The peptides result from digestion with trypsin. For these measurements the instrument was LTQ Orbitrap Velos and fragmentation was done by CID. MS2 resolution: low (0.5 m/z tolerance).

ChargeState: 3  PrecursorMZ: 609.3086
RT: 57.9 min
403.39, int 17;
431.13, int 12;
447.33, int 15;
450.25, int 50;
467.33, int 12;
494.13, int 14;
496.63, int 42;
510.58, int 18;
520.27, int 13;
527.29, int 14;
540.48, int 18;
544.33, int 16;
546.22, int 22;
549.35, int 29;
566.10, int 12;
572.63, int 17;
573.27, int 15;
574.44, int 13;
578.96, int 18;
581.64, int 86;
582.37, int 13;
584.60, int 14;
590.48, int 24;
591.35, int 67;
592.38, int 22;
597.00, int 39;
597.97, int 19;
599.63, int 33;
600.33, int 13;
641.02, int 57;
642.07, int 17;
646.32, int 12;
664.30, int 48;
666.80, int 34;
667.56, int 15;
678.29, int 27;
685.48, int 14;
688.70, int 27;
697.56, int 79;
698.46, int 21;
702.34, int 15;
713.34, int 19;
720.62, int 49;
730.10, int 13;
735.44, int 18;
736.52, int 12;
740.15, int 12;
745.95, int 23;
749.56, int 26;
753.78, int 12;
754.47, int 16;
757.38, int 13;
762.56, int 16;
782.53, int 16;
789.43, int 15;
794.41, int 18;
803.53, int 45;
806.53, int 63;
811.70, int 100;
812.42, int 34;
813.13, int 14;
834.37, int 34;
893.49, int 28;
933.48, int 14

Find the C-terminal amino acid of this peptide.
R = arginine.

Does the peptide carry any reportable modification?
No, none.

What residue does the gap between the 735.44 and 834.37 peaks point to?
That is a gap of 98.93, so it matches valine (V) (residue mass 99.07).

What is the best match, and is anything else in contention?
{"GYDSAGIAVVSGAEVFQR": "99%"}

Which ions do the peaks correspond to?
581.64	y11^2
806.53	y7
450.25	y3
664.30	b7
803.53	y16^2
496.63	y9^2
666.80	y13^2
834.37	b9
549.35	y4
893.49	y8
678.29	y5
749.56	y6
745.95	y15^2
546.22	y10^2
735.44	b8
762.56	b16^2
702.34	y14^2
789.43	y7-NH3
933.48	b10
494.13	b5
467.33	b10^2
646.32	b7-H2O

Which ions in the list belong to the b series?
b5, b7, b8, b9, b10 and b16.

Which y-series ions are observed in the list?
y3, y4, y5, y6, y7, y8, y9, y10, y11, y13, y14, y15 and y16.

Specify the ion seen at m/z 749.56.
m/z 749.56, ion y6, the last 6 residues (AEVFQR), charge 1+.

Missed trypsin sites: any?
No, none.